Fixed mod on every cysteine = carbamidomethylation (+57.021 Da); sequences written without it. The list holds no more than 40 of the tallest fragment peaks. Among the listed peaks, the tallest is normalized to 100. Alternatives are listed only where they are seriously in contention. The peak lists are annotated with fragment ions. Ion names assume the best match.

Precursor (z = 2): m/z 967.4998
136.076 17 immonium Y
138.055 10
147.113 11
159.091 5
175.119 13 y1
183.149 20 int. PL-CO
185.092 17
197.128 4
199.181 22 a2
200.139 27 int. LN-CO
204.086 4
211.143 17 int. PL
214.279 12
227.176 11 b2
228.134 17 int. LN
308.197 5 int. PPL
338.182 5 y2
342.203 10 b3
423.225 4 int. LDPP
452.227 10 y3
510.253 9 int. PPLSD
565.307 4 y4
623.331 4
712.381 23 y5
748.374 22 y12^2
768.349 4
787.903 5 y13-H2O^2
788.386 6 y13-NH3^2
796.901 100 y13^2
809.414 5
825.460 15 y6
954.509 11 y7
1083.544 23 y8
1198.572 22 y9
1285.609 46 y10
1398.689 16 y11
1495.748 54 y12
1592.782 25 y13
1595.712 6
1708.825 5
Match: LLDPPLSDEEIFLNYR
Confidence: 99%
Close rivals: none found
Molecular formula: C89H136N20O28
Theoretical neutral mass: 1932.9833 Da
Mass error: +0.9 ppm
Source protein: Glutamine amidotransferase type-2 domain-containing protein (DPMN_054007, A0A9D4CPW1)
Precursor neutral mass: 1932.985 Da
Residues whose order the peaks leave open: none

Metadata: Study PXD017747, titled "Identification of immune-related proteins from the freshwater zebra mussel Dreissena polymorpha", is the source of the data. The biological source of the sample is Dreissena polymorpha. The peptides come from proteins digested with trypsin. The instrument in this experiment was Q Exactive HF.